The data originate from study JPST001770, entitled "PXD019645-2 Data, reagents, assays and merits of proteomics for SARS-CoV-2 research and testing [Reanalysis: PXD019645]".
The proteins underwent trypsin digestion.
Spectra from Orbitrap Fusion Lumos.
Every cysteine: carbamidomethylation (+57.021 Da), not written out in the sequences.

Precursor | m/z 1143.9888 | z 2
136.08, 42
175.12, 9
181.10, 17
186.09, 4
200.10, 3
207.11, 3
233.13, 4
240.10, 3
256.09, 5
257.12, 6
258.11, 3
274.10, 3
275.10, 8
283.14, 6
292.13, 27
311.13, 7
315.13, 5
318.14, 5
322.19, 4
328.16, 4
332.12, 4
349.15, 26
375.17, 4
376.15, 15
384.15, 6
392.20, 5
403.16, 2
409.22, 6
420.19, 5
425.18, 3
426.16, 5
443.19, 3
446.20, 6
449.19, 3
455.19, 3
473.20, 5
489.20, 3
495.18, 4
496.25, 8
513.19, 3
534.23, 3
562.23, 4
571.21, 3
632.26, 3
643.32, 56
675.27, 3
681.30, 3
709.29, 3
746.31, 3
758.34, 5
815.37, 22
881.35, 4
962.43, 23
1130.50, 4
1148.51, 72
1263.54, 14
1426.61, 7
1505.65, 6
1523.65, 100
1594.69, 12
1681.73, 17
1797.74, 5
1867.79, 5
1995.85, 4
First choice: YQGAADSAPYDWFGDFSSFR
ID confidence: 99%
Could also be: none in contention
PTMs: none
Elemental formula: C106H135N25O33
Precursor error: -1.0 ppm
Backbone bonds with an ion: 17 of 19
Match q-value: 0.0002
Observed mass: 2285.963 Da
Assigned peaks: Imm-Y 136.08, y1 175.12, int QG 186.09, int GAA 200.10, int ADS-18 256.09, int QGA 257.12, int AAD 258.11, int ADS 274.10, b2-17 275.10, b2 292.13, int GAAD 315.13, y2 322.19, int QGAA 328.16, b3-17 332.12, b3 349.15, int PYD 376.15, y3-17 392.20, b4-17 403.16, y3 409.22, b4 420.19, y4 496.25, int PYDW 562.23, y5 643.32, b7-18 675.27, int PYDWF 709.29, b8-18 746.31, y6 758.34, y7 815.37, y8 962.43, y9-18 1130.50, y9 1148.51, y10 1263.54, y11 1426.61, y12-18 1505.65, y12 1523.65, y13 1594.69, y14 1681.73, y16 1867.79, y18 1995.85